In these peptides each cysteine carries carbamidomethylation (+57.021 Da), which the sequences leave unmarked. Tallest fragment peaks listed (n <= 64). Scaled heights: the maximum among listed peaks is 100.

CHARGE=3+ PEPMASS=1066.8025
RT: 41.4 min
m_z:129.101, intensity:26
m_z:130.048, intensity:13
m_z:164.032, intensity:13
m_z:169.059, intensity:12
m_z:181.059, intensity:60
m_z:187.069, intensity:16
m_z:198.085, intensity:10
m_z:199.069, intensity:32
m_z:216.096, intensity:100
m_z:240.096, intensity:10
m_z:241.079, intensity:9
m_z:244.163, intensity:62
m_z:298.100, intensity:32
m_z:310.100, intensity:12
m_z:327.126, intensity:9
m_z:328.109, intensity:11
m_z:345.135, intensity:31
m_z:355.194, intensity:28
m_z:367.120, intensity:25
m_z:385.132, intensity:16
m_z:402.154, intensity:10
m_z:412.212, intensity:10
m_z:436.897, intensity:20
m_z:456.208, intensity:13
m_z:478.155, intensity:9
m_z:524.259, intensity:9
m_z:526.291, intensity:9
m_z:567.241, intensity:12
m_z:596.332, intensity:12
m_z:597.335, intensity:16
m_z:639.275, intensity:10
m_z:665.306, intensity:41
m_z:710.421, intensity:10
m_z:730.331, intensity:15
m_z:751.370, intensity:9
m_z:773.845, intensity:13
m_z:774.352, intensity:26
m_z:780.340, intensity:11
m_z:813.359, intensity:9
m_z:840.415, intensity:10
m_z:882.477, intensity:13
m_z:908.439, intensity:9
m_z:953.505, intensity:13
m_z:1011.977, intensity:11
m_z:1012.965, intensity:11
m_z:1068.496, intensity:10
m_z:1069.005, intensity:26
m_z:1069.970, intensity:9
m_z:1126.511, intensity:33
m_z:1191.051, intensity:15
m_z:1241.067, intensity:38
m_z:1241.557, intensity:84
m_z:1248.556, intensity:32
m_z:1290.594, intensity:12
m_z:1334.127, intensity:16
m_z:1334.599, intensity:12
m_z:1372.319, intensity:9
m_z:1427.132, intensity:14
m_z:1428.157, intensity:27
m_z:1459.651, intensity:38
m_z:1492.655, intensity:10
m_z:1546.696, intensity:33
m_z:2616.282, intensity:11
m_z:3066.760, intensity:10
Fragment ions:
244.163 y2
665.306 y5
780.340 y6
908.439 y7
1248.556 y10
1459.651 y12
730.331 y12²⁺
1546.696 y13
773.845 y13²⁺
1011.977 y17²⁺
1068.496 y18²⁺
1241.067 y21²⁺
1290.594 y22²⁺
1334.127 y23²⁺
1427.132 y25²⁺
216.096 b2
345.135 b3
402.154 b4
129.101 y1-H2O
355.194 y3-H2O
198.085 b2-H2O
199.069 b2-NH3
327.126 b3-H2O
328.109 b3-NH3
385.132 b4-NH3
169.059 int(EG-H2O)
187.069 int(EG)
774.352 y13²⁺ 13C
1069.005 y18²⁺ 13C
Peptide matches:
#1 SQEGESVTEDISFLESPNPENKDYEEPK picked at isotope +1 [90%]
Formula: C136H205N33O56
Monoisotopic mass: 3196.4208 Da
Share of listed intensity explained: 55%
Source protein: Protein sel-1 homolog 1 (SEL1L, Q9UBV2)
Observed mass: 3197.386 Da (M+1 peak)
Residues whose order the peaks leave open: S1-Q2, T8-D10, S12-E15, P17-N18, P19-N21, Y24-E26, P27-K28

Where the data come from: Taxonomy: Homo sapiens. The proteins had been digested by trypsin. The technique used to fragment the peptides was HCD.